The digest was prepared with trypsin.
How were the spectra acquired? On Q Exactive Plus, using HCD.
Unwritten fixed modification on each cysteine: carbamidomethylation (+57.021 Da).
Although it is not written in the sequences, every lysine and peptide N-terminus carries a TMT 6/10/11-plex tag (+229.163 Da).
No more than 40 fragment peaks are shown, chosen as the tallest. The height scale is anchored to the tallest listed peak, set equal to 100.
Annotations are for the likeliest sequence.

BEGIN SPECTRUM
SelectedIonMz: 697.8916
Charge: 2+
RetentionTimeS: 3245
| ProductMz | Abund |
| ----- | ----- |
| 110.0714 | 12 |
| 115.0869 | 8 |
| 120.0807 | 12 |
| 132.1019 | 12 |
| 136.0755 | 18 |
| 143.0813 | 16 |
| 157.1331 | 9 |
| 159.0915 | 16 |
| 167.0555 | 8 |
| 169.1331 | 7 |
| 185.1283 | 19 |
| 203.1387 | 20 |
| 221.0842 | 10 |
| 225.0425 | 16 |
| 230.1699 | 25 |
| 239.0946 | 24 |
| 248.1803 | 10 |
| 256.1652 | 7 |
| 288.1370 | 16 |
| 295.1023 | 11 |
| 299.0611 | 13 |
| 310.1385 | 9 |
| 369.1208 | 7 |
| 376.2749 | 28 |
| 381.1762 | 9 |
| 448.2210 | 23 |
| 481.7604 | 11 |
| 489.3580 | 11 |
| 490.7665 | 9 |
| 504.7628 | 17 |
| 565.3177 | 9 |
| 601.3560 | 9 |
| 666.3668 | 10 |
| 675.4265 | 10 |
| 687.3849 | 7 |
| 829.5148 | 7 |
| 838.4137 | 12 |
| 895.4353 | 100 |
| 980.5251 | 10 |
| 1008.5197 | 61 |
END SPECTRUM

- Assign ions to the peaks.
  132.1019 = y1 | 203.1387 = y2 | 565.3177 = b3 | 666.3668 = b4 | 838.4137 = b6 | 895.4353 = b7 | 1008.5197 = b8 | 185.1283 = y2-H2O | 256.1652 = y3-H2O | 980.5251 = a8 | 136.0755 = imm. Y | 230.1699 = tag ion

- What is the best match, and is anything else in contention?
  YATTGDGILAAL (firm)